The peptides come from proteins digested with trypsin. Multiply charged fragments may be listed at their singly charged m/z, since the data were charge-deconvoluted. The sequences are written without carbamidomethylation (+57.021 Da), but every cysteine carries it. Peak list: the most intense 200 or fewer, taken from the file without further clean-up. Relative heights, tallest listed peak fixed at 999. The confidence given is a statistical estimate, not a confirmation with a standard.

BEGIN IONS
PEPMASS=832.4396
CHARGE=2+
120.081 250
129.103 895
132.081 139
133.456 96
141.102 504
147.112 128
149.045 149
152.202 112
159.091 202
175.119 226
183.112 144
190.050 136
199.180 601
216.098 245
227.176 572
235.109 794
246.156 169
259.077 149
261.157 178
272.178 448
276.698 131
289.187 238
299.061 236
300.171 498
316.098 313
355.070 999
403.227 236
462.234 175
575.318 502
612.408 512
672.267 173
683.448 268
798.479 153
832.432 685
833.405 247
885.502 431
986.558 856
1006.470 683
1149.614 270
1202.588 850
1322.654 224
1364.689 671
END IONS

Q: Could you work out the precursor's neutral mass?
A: 1662.865 Da = 2 × (m/z − 1.00728).

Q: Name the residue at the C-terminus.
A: Residue: lysine (K).

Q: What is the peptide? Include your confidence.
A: IWTNYTSN(deam)APIIAAK (confidence 0.99)

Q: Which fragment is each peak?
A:
m/z 129.103: y1-H2O
m/z 147.112: y1
m/z 159.091: imm(W)
m/z 272.178: a2
m/z 289.187: y3
m/z 300.171: b2
m/z 575.318: y11++
m/z 612.408: y6
m/z 683.448: y7
m/z 798.479: y8
m/z 885.502: y9
m/z 986.558: y10
m/z 1149.614: y11
m/z 1364.689: y13